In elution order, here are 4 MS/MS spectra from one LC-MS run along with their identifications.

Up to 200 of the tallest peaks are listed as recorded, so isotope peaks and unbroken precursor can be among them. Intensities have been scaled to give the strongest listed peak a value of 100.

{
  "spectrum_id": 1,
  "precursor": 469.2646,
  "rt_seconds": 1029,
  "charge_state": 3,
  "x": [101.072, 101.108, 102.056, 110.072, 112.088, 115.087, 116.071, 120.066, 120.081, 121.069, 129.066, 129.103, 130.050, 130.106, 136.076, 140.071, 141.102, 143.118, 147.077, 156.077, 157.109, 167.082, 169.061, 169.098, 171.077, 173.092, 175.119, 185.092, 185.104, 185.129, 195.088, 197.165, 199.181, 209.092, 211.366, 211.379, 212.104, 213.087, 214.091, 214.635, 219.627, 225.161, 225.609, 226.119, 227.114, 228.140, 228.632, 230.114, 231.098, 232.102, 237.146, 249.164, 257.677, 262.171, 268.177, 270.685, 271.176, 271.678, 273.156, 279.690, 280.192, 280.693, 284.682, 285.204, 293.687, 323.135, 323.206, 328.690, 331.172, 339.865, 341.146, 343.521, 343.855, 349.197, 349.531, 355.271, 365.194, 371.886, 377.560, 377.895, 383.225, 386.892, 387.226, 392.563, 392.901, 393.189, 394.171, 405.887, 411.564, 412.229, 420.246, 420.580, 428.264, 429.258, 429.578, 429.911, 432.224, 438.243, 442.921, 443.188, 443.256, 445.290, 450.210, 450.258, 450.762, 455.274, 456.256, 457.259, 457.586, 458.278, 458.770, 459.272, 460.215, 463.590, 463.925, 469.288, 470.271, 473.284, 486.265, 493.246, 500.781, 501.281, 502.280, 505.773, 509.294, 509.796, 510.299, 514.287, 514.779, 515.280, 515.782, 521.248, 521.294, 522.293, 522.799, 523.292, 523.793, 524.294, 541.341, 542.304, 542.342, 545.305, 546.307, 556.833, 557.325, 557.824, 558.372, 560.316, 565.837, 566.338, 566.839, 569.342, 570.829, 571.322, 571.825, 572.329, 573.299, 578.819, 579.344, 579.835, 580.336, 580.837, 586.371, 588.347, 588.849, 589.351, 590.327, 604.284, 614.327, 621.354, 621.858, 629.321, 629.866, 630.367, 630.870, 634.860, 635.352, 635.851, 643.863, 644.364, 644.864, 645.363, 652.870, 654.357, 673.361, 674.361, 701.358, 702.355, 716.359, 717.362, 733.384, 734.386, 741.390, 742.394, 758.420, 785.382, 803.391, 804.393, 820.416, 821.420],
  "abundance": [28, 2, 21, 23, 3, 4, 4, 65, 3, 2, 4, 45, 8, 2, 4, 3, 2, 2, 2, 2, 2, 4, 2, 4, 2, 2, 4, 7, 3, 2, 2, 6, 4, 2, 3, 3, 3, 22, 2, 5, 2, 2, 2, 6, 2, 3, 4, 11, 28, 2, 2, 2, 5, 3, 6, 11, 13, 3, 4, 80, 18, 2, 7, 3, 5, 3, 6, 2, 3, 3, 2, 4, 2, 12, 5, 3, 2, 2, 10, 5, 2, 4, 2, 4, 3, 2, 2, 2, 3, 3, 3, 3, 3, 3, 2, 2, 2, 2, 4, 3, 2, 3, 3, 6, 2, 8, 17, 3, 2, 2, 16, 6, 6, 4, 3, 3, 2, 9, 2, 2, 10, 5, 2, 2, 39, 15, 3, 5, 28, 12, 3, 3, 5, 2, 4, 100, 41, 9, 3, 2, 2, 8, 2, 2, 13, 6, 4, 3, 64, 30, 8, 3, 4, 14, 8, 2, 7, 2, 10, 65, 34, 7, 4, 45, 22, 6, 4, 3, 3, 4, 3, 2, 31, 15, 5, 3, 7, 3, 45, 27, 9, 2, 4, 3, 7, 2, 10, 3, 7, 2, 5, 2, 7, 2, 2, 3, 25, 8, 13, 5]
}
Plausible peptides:
1) KRSTISSREIQT	99%
Molecular formula: C57H104N20O21; Bond coverage: 8 of 11
Peak identities: 120.066 = y1 | 733.384 = y6 | 820.416 = y7 | 285.204 = b2 | 473.284 = b4 | 237.146 = b4(2+) | 586.371 = b5 | 293.687 = b5(2+) | 458.770 = b8(2+) | 523.292 = b9(2+) | 579.835 = b10(2+) | 643.863 = b11(2+) | 102.056 = y1-H2O | 230.114 = y2-H2O | 231.098 = y2-NH3 | 629.321 = y5-NH3 | 716.359 = y6-NH3 | 803.391 = y7-NH3 | 268.177 = b2-NH3 | 455.274 = b4-H2O | 456.256 = b4-NH3 | 228.140 = b4-H2O(2+) | 228.632 = b4-NH3(2+) | 569.342 = b5-NH3 | 284.682 = b5-H2O(2+) | 328.690 = b6-NH3(2+) | 450.258 = b8-NH3(2+) | 514.287 = b9-H2O(2+) | 514.779 = b9-NH3(2+) | 570.829 = b10-H2O(2+) | 571.322 = b10-NH3(2+) | 634.860 = b11-H2O(2+) | 635.352 = b11-NH3(2+) | 101.108 = a1 | 445.290 = a4 | 558.372 = a5 | 463.590 = precursor-NH3(3+) | 331.172 = internal SSR | 460.215 = internal SSRE | 486.265 = internal SREI | 101.072 = immonium Q | 112.088 = immonium R-NH3 | 121.069 = y1 isotope | 232.102 = y2-NH3 isotope | 450.762 = b8-NH3(2+) isotope | 457.259 = b4-NH3 isotope | 459.272 = b8(2+) isotope | 463.925 = precursor-NH3(3+) isotope | 515.280 = b9-NH3(2+) isotope | 515.782 = b9-NH3(2+) 2nd isotope | 523.793 = b9(2+) isotope | 524.294 = b9(2+) 2nd isotope | 571.825 = b10-NH3(2+) isotope | 572.329 = b10-NH3(2+) 2nd isotope | 580.336 = b10(2+) isotope | 580.837 = b10(2+) 2nd isotope | 635.851 = b11-NH3(2+) isotope | 644.364 = b11(2+) isotope | 644.864 = b11(2+) 2nd isotope | 645.363 = b11(2+) 3rd isotope | 717.362 = y6-NH3 isotope | 734.386 = y6 isotope | 804.393 = y7-NH3 isotope | 821.420 = y7 isotope

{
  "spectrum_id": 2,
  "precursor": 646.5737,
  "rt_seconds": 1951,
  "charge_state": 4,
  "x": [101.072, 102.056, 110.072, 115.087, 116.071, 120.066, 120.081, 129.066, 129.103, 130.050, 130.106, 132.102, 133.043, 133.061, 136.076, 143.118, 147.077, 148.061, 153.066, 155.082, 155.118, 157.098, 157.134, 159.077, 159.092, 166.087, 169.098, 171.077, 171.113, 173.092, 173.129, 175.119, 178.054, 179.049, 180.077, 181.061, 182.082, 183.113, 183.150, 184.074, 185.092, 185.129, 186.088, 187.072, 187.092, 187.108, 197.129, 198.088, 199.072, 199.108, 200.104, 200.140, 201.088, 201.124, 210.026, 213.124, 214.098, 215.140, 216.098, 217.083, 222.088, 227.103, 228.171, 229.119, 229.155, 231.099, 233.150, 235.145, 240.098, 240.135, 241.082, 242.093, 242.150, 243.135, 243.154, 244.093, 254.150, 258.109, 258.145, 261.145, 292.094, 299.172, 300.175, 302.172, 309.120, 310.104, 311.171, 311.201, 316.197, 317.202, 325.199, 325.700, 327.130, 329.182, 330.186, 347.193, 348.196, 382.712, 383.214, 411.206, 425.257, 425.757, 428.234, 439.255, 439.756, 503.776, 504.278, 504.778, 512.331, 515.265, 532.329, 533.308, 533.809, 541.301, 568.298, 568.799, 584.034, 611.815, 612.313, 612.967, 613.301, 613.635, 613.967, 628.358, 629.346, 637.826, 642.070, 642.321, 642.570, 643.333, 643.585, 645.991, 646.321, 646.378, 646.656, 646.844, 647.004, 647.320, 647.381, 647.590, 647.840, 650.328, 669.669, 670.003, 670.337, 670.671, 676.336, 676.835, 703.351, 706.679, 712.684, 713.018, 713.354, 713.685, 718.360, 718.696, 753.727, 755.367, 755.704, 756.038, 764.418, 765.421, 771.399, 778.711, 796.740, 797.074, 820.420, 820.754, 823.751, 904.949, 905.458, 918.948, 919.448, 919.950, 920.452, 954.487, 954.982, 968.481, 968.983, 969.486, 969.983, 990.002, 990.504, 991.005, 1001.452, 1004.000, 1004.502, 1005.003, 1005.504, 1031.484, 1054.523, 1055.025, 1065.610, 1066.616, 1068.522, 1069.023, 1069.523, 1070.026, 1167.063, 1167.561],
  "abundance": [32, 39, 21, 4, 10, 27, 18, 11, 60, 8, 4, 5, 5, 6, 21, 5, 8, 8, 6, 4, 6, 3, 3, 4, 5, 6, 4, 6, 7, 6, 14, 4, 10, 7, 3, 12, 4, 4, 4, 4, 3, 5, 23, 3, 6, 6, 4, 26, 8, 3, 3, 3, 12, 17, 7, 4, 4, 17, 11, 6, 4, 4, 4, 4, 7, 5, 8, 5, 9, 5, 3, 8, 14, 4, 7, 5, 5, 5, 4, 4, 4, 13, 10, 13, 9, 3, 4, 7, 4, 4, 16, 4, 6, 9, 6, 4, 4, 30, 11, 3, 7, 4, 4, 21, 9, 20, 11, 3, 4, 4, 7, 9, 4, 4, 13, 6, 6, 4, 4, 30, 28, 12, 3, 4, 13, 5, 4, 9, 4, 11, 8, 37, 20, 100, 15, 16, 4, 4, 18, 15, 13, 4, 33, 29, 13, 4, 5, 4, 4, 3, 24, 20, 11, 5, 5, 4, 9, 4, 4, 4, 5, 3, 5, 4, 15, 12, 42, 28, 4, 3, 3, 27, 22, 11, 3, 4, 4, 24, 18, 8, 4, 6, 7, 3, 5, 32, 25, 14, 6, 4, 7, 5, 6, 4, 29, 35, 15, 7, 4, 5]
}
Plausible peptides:
1) RKVQHDLEESEERAEVAEQSLT	99%
Molecular formula: C106H175N33O42; Bond coverage: 15 of 21
Peak identities: 120.066 = y1 | 233.150 = y2 | 512.331 = b4 | 325.199 = b5(2+) | 764.418 = b6 | 382.712 = b6(2+) | 439.255 = b7(2+) | 503.776 = b8(2+) | 568.298 = b9(2+) | 611.815 = b10(2+) | 676.336 = b11(2+) | 918.948 = b15(2+) | 612.967 = b15(3+) | 968.481 = b16(2+) | 1004.000 = b17(2+) | 669.669 = b17(3+) | 1068.522 = b18(2+) | 712.684 = b18(3+) | 755.367 = b19(3+) | 102.056 = y1-H2O | 215.140 = y2-H2O | 302.172 = y3-H2O | 316.197 = b5-H2O(2+) | 1167.063 = b20-H2O(2+) | 642.070 = precursor-H2O(4+) | 642.321 = precursor-NH3(4+) | 311.171 = internal QSL-H2O | 329.182 = internal QSL | 101.072 = immonium Q | 110.072 = immonium H | 325.700 = b5(2+) isotope | 383.214 = b6(2+) isotope | 439.756 = b7(2+) isotope | 504.278 = b8(2+) isotope | 504.778 = b8(2+) 2nd isotope | 568.799 = b9(2+) isotope | 612.313 = b10(2+) isotope | 613.301 = b15(3+) isotope | 613.635 = b15(3+) 2nd isotope | 613.967 = b15(3+) 3rd isotope | 642.570 = precursor-NH3(4+) isotope | 670.003 = b17(3+) isotope | 670.337 = b17(3+) 2nd isotope | 670.671 = b17(3+) 3rd isotope | 676.835 = b11(2+) isotope | 713.018 = b18(3+) isotope | 713.354 = b18(3+) 2nd isotope | 713.685 = b18(3+) 3rd isotope | 755.704 = b19(3+) isotope | 756.038 = b19(3+) 2nd isotope | 765.421 = b6 isotope | 919.448 = b15(2+) isotope | 919.950 = b15(2+) 2nd isotope | 920.452 = b15(2+) 3rd isotope | 968.983 = b16(2+) isotope | 969.486 = b16(2+) 2nd isotope | 969.983 = b16(2+) 3rd isotope | 1004.502 = b17(2+) isotope | 1005.003 = b17(2+) 2nd isotope | 1005.504 = b17(2+) 3rd isotope | 1069.023 = b18(2+) isotope | 1069.523 = b18(2+) 2nd isotope | 1070.026 = b18(2+) 3rd isotope | 1167.561 = b20-H2O(2+) isotope

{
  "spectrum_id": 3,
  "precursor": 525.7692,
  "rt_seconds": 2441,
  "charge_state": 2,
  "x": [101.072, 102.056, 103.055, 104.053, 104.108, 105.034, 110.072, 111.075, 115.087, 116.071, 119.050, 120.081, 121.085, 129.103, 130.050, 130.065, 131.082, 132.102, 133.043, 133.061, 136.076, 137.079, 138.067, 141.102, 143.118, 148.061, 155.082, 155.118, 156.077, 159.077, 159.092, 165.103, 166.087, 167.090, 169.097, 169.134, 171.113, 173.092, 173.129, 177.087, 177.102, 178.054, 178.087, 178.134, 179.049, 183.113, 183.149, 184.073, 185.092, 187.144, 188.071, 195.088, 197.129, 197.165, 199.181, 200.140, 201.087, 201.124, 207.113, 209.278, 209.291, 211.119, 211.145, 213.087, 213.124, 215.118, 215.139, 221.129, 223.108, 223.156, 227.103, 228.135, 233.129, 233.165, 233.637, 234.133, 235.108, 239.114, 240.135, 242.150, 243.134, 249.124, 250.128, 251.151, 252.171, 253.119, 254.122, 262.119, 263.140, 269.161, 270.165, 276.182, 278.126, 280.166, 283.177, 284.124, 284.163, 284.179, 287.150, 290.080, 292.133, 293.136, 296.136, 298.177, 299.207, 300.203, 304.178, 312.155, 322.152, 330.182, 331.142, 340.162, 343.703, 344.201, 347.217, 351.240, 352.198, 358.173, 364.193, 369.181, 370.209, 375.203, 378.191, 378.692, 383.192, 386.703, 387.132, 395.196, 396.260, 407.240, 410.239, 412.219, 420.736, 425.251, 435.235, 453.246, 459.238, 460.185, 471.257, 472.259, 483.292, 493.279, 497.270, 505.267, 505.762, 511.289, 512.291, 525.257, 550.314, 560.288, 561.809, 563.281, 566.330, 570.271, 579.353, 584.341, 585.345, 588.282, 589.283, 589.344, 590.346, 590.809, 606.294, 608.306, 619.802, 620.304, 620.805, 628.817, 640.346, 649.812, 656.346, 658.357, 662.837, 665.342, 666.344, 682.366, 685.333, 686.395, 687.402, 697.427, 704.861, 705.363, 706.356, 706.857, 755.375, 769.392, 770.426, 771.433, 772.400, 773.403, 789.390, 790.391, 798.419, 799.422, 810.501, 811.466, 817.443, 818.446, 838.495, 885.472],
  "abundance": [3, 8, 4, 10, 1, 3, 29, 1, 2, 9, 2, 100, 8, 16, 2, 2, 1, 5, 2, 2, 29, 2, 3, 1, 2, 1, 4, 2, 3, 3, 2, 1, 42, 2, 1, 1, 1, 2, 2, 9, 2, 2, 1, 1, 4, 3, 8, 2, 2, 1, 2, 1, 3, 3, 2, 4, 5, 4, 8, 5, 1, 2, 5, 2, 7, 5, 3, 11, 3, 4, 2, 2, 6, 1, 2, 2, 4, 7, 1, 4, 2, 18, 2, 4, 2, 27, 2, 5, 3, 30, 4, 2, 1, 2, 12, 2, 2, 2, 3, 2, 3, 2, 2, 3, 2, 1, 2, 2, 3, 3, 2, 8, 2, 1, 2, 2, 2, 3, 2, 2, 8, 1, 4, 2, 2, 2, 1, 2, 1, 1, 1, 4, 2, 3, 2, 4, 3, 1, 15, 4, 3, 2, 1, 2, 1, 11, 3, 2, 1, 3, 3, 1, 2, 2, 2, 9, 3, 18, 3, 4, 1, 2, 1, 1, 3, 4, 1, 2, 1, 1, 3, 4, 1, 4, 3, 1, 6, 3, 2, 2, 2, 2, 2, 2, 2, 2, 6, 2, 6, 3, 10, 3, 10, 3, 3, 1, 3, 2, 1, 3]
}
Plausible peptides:
1) KGLC(cam)EPISF	99%
Molecular formula: C47H75N11O14S; Bond coverage: 6 of 8
Peak identities: 166.087 = y1 | 253.119 = y2 | 299.207 = b3 | 459.238 = b4 | 588.282 = b5 | 685.333 = b6 | 798.419 = b7 | 235.108 = y2-H2O | 169.097 = b2-NH3 | 570.271 = b5-H2O | 560.288 = a5 | 770.426 = a7 | 280.166 = internal PIS-H2O | 298.177 = internal PIS | 331.142 = internal GLC(cam) | 387.132 = internal C(cam)EP | 460.185 = internal GLC(cam)E | 102.056 = immonium E | 120.081 = immonium F | 133.043 = immonium C(cam) | 121.085 = immonium F isotope | 167.090 = y1 isotope | 254.122 = y2 isotope | 589.283 = b5 isotope | 771.433 = a7 isotope | 799.422 = b7 isotope

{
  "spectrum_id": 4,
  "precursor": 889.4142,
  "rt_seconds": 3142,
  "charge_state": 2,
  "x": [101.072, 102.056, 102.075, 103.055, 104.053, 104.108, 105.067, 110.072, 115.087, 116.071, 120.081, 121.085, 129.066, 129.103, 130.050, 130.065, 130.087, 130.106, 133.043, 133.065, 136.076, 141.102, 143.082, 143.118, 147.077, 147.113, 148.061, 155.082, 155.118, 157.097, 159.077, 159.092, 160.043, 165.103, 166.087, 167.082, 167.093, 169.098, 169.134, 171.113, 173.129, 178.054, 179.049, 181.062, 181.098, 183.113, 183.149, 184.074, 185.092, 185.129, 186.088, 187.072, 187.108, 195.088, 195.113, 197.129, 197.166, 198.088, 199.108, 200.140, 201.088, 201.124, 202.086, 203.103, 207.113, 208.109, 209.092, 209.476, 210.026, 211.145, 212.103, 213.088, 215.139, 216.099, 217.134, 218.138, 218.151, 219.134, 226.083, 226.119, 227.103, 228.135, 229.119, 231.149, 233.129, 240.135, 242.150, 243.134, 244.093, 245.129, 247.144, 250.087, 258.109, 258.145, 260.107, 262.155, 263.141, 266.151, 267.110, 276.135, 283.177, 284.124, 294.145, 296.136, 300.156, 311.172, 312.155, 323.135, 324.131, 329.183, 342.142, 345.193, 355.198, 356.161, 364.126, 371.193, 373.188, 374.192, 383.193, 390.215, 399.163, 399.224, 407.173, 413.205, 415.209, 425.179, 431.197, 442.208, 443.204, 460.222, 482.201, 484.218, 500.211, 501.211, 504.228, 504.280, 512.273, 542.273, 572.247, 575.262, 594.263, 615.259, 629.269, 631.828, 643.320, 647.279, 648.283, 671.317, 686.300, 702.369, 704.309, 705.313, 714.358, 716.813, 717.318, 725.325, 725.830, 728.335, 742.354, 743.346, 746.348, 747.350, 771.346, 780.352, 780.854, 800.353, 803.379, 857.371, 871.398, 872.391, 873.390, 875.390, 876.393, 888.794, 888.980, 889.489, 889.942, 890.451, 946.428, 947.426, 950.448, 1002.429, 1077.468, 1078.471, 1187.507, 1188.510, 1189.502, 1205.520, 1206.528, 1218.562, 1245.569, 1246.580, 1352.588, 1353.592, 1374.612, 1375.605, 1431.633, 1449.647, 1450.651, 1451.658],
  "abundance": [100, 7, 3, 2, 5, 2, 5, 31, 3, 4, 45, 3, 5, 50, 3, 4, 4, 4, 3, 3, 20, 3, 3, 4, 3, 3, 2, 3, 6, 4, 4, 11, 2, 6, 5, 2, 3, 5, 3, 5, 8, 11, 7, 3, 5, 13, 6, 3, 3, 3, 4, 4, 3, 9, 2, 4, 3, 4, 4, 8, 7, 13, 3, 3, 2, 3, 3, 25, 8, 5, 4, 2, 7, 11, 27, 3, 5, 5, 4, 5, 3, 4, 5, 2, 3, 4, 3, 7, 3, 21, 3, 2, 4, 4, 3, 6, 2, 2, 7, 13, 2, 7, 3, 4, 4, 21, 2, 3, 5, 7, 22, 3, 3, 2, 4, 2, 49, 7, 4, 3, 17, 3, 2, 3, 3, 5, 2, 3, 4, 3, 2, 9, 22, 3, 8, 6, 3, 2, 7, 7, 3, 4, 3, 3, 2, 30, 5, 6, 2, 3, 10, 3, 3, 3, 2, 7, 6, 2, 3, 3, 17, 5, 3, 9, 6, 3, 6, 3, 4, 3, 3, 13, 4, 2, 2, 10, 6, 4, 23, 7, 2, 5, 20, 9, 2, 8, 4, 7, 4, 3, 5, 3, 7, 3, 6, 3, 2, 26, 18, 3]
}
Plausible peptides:
1) LSQPFQMAEVFTGHEG	99%
Molecular formula: C79H116N20O25S; Bond coverage: 12 of 15
Peak identities: 342.142 = y3 | 399.163 = y4 | 500.211 = y5 | 647.279 = y6 | 746.348 = y7 | 875.390 = y8 | 946.428 = y9 | 1077.468 = y10 | 1205.520 = y11 | 1352.588 = y12 | 1449.647 = y13 | 725.325 = y13(2+) | 201.124 = b2 | 329.183 = b3 | 187.072 = y2-H2O | 324.131 = y3-H2O | 482.201 = y5-H2O | 629.269 = y6-H2O | 728.335 = y7-H2O | 857.371 = y8-H2O | 1187.507 = y11-H2O | 1188.510 = y11-NH3 | 594.263 = y11-H2O(2+) | 1431.633 = y13-H2O | 716.813 = y13-NH3(2+) | 780.352 = y14-H2O(2+) | 183.113 = b2-H2O | 311.172 = b3-H2O | 312.155 = b3-NH3 | 173.129 = a2 | 296.136 = internal TGH | 300.156 = internal AEV | 373.188 = internal QPF | 407.173 = internal FQM | 425.179 = internal TGHE | 431.197 = internal MAEV | 443.204 = internal FTGH | 460.222 = internal SQPF | 504.228 = internal PFQM | 575.262 = internal PFQMA | 704.309 = internal PFQMAE | 101.072 = immonium Q | 102.056 = immonium E | 104.053 = immonium M | 110.072 = immonium H | 120.081 = immonium F | 102.075 = immonium Q isotope | 121.085 = immonium F isotope | 374.192 = internal QPF isotope | 501.211 = y5 isotope | 648.283 = y6 isotope | 705.313 = internal PFQMAE isotope | 717.318 = y13-NH3(2+) isotope | 725.830 = y13(2+) isotope | 747.350 = y7 isotope | 780.854 = y14-H2O(2+) isotope | 876.393 = y8 isotope | 947.426 = y9 isotope | 1078.471 = y10 isotope | 1206.528 = y11 isotope | 1353.592 = y12 isotope | 1450.651 = y13 isotope | 1451.658 = y13 2nd isotope

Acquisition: organism=Macrostomum lignano. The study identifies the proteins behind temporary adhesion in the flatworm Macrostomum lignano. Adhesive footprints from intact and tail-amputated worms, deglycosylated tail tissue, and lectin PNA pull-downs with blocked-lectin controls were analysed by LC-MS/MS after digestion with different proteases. Footprint, tail tissue or PNA pull-down proteins reduced (DTT), alkylated (iodoacetamide), digested with trypsin, chymotrypsin, V8, LysC or LysN, ZipTip C18 cleanup; nano-HPLC C18 column coupled to Q Exactive. Conditions of this sample: strain: DV1; material: tail tissue; extract: deglycosylated. Enzyme: Lys-N. Acquired on Q Exactive with HCD.